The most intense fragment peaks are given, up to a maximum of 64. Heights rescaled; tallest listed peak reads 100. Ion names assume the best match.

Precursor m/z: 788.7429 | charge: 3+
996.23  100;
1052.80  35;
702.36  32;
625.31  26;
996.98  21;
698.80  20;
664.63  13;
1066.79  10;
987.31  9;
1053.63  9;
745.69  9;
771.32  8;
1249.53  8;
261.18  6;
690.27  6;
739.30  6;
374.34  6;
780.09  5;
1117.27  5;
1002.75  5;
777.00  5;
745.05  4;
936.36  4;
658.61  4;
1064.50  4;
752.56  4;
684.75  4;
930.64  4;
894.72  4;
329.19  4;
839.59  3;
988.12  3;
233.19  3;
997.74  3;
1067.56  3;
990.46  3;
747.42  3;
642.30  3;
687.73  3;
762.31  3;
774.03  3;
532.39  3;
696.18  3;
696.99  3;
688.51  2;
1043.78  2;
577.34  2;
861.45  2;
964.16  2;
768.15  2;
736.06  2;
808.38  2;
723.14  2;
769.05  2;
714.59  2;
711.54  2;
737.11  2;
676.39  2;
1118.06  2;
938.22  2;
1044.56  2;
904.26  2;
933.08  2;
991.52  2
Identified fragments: 577.34 is y5; 690.27 is y6 +L; 747.42 is y7 +G; 861.45 is y8 +N; 990.46 is y9 +E; 839.59 is y15^2; 996.23 is y18^2 +PSE; 1052.80 is y19^2 +L; 702.36 is y19^3; 261.18 is b2 +FI; 752.56 is b13^2; 1066.79 is b19^2; 1117.27 is b20^2 +T; 664.63 is y18^3 or y12-H2O^2; 987.31 is y18-H2O^2 or y18-NH3^2; 991.52 is y9 M+1
Candidates:
* FILPSEGKM[+15.9949]QQVENGLSEKTL, confident, 99%
Mods: oxidation on M9
Calculated monoisotopic mass: 2363.2043 Da
Precursor mass error: +1.1 ppm
Bonds covered: 10 of 20
Source protein: Plasma serine protease inhibitor (SERPINA5, P05154)
Position in protein: 267-287
Taxon: Homo sapiens

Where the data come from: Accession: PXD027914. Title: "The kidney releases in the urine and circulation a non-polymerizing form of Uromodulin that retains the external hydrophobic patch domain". Sample source (organism): Homo sapiens. Experimental condition: method: Orbitrap Fusion Lumos, chymotrypsin digest, CID. Proteins were cut into peptides with chymotrypsin. Tandem mass spectra were obtained by CID. Low-resolution MS/MS; allow 0.5 m/z on fragment masses.